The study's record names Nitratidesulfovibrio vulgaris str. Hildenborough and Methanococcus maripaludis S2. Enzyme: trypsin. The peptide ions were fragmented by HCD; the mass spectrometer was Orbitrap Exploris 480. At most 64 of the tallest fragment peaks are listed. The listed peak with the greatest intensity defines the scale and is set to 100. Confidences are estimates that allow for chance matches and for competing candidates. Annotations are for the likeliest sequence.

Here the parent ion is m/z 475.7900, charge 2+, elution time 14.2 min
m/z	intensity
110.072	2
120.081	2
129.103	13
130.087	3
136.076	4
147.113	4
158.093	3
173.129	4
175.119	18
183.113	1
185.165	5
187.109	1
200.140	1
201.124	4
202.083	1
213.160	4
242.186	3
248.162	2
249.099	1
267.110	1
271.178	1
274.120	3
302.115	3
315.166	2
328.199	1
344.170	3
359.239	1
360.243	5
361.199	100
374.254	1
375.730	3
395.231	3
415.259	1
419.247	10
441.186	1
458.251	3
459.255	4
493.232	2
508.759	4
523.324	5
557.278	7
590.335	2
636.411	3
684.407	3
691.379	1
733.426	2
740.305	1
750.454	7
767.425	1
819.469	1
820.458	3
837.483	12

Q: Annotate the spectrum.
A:
147.113 → y1 +K
248.162 → y2 +T
395.231 → y3 +F
523.324 → y4 +K
636.411 → y5 +I
750.454 → y6 +N
375.730 → y6++
837.483 → y7 +S
419.247 → y7++
201.124 → b2 +LS
315.166 → b3 +N
129.103 → y1-H2O
130.087 → y1-NH3
733.426 → y6-NH3
819.469 → y7-H2O
820.458 → y7-NH3
183.113 → b2-H2O
173.129 → a2
120.081 → imm(F)

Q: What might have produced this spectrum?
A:
  LSNIKFTK - 99%